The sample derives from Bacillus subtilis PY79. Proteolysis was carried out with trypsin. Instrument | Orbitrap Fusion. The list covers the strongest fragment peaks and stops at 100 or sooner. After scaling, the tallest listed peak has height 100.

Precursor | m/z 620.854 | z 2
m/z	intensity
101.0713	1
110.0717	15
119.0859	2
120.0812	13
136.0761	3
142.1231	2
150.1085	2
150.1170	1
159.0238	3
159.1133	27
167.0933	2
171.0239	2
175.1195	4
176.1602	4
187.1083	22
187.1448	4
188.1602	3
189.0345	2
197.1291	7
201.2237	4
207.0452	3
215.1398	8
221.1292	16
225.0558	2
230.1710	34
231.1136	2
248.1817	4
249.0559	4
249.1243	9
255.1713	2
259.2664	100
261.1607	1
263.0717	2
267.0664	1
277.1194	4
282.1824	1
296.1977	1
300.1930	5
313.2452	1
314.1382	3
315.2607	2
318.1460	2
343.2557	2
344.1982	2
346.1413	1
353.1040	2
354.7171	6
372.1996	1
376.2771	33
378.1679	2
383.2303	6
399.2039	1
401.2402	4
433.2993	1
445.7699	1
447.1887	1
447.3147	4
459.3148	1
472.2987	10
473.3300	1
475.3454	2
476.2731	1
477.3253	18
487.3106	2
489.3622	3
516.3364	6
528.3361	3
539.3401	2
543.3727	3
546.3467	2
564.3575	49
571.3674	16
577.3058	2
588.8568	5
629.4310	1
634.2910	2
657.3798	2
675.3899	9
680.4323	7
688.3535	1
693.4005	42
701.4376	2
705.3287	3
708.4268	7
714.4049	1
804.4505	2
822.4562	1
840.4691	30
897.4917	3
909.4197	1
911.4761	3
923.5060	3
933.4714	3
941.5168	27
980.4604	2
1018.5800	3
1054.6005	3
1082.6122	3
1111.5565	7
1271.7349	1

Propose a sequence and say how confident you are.
SVITFESTK[TMT6plex]
Confidence in the match: 0.99
Also possible: none

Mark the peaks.
120.0812,imm F
159.1133,a2
187.1083,b2
187.1448,IT-CO internal
197.1291,IT-H2O internal
215.1398,IT internal
221.1292,TF-CO internal
230.1710,tag ion
231.1136,TF-H2O internal
249.1243,TF internal
277.1194,FE internal
282.1824,b3-H2O
300.1930,b3
376.2771,y1
378.1679,TFE internal
383.2303,b4-H2O
401.2402,b4
459.3148,y2-H2O
477.3253,y2
546.3467,y3-H2O
564.3575,y3
675.3899,y4-H2O
693.4005,y4
822.4562,y5-H2O
840.4691,y5
923.5060,y6-H2O
941.5168,y6
1054.6005,y7

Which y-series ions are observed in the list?
y1, y2, y3, y4, y5, y6 and y7.